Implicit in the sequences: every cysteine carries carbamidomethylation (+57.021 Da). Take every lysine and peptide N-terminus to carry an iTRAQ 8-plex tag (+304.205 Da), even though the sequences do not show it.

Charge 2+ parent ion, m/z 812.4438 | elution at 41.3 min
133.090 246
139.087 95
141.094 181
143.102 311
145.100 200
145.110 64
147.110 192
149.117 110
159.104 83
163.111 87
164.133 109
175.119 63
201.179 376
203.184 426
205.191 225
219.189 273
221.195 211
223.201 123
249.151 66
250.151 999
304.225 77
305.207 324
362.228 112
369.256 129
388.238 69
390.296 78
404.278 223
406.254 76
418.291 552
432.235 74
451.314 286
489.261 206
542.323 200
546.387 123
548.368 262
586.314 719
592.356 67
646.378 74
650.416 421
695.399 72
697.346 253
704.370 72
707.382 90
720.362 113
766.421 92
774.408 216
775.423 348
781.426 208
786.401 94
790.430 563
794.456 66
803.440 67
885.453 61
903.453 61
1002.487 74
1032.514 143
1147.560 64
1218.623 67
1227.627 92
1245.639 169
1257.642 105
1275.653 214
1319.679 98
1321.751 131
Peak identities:
451.314: y1
548.368: y2
786.401: y4
885.453: y5
1032.514: y6
1218.623: y8
406.254: b1
592.356: b3
697.346: y3-H2O
803.440: precursor-H2O^2
305.207: tag ion
Best candidate: TSVFVAEPK with a calcium ion in place of two protons (+37.947 Da); the site is not settled (0.40)

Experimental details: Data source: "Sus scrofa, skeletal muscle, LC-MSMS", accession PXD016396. In terms of species, the sample is from Sus scrofa domesticus. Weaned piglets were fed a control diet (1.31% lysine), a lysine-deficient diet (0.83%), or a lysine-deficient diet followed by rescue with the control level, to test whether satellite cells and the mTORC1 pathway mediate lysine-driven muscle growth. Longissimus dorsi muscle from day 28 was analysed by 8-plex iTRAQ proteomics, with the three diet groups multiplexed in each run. Recorded for this sample: run type: fraction series; strain: Duroc x Landrace x Large White crossbred; material: longissimus dorsi skeletal muscle; multiplexed diets: control (1.31% lysine), lysine deficiency (0.83% lysine), lysine rescue, pooled reference; fraction: 14. Proteins were subjected to digestion with trypsin. MS2 spectra: HCD, acquired on Orbitrap Fusion.